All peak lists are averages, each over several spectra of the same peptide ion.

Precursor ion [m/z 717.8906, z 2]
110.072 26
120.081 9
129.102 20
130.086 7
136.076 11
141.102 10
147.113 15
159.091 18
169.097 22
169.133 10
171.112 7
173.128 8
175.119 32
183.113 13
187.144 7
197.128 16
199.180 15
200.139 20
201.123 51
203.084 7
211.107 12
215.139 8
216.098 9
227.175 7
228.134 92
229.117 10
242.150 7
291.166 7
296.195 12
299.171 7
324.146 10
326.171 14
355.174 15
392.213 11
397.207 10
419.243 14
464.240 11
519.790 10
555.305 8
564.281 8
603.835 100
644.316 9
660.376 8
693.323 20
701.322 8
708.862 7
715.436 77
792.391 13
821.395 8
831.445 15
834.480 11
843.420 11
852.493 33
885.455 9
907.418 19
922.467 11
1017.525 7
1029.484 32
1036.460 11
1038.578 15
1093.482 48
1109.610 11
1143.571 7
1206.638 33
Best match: DLPAWHPLLTGSK
ID confidence: high, 99%
Mods: none | Elemental formula: C67H103N17O18 | Theoretical neutral mass: 1433.7667 Da | Share of listed intensity explained: 52% | Cleavages seen: 9 of 12 | Protein match: UPF0260 protein YcgN (ycgN, P0A8L5) | Residues whose order the peaks leave open: P7-L9, G11-S12
Peak identities:
110.072 Imm-H
129.102 y1-H2O+
130.086 y1-NH3+
141.102 internal PA-CO
147.113 y1+
159.091 Imm-W
169.097 internal PA
187.144 internal LT-CO
197.128 internal LT-H2O
199.180 internal LL-CO
201.123 a2+
211.107 b2-H2O+
215.139 internal LT
227.175 internal LL
229.117 b2+
291.166 y3+
324.146 internal WH
326.171 b3+
355.174 internal PAW
392.213 y4+
397.207 b4+
519.790 y9++
555.305 y10++
603.835 y11++
660.376 y12++
715.436 y7+
834.480 y8-H2O+
852.493 y8+
1038.578 y9+
1109.610 y10+

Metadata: Species sampled: Escherichia coli. Ion dissociation was performed by HCD.